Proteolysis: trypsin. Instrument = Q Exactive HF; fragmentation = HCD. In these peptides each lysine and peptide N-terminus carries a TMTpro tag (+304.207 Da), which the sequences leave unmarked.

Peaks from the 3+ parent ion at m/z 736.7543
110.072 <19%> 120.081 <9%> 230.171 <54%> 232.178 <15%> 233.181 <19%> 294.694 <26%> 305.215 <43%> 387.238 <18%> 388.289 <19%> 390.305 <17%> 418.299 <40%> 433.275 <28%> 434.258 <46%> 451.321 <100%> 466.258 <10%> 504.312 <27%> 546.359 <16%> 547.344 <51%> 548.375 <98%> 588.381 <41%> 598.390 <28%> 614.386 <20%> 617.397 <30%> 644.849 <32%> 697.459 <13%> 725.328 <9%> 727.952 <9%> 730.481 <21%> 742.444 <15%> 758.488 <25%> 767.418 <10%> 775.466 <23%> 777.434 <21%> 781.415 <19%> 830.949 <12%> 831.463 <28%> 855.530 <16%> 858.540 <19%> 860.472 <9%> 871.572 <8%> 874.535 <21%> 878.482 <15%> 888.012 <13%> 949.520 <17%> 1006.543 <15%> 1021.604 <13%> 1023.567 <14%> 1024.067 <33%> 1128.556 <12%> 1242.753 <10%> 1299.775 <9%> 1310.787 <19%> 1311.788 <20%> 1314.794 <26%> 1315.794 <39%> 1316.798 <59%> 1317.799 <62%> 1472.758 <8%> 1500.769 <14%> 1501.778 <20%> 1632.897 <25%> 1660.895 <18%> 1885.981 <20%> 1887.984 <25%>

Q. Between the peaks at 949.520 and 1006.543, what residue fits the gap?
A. A gap of 57.023 fits glycine (G), residue mass 57.021.

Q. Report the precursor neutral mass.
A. From (m/z − 1.00728) × 3 we get 2207.241 Da.

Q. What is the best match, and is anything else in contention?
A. IETETAGTETLGIHK
Estimated confidence: 99%
Next best: none found

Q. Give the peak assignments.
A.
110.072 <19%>[immonium H] 120.081 <9%>[none] 230.171 <54%>[none] 232.178 <15%>[none] 233.181 <19%>[none] 294.694 <26%>[y2++] 305.215 <43%>[tag ion] 387.238 <18%>[none] 388.289 <19%>[none] 390.305 <17%>[a1+] 418.299 <40%>[b1+] 433.275 <28%>[none] 434.258 <46%>[none] 451.321 <100%>[y1+] 466.258 <10%>[none] 504.312 <27%>[none] 546.359 <16%>[none] 547.344 <51%>[b2+] 548.375 <98%>[none] 588.381 <41%>[y2+] 598.390 <28%>[none] 614.386 <20%>[none] 617.397 <30%>[none] 644.849 <32%>[none] 697.459 <13%>[none] 725.328 <9%>[none] 727.952 <9%>[none] 730.481 <21%>[none] 742.444 <15%>[none] 758.488 <25%>[y4+] 767.418 <10%>[none] 775.466 <23%>[none] 777.434 <21%>[b4+] 781.415 <19%>[none] 830.949 <12%>[none] 831.463 <28%>[y13++] 855.530 <16%>[none] 858.540 <19%>[none] 860.472 <9%>[b5-H2O+] 871.572 <8%>[y5+] 874.535 <21%>[none] 878.482 <15%>[b5+] 888.012 <13%>[none] 949.520 <17%>[b6+] 1006.543 <15%>[b7+] 1021.604 <13%>[none] 1023.567 <14%>[none] 1024.067 <33%>[none] 1128.556 <12%>[none] 1242.753 <10%>[none] 1299.775 <9%>[none] 1310.787 <19%>[none] 1311.788 <20%>[none] 1314.794 <26%>[none] 1315.794 <39%>[none] 1316.798 <59%>[none] 1317.799 <62%>[none] 1472.758 <8%>[none] 1500.769 <14%>[none] 1501.778 <20%>[none] 1632.897 <25%>[none] 1660.895 <18%>[none] 1885.981 <20%>[none] 1887.984 <25%>[none]

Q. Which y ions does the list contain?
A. y1, y2, y4, y5 and y13.

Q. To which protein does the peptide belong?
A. EH domain-binding protein 1-like protein 1 (Ehbp1l1, Q99MS7), residues 745 to 759.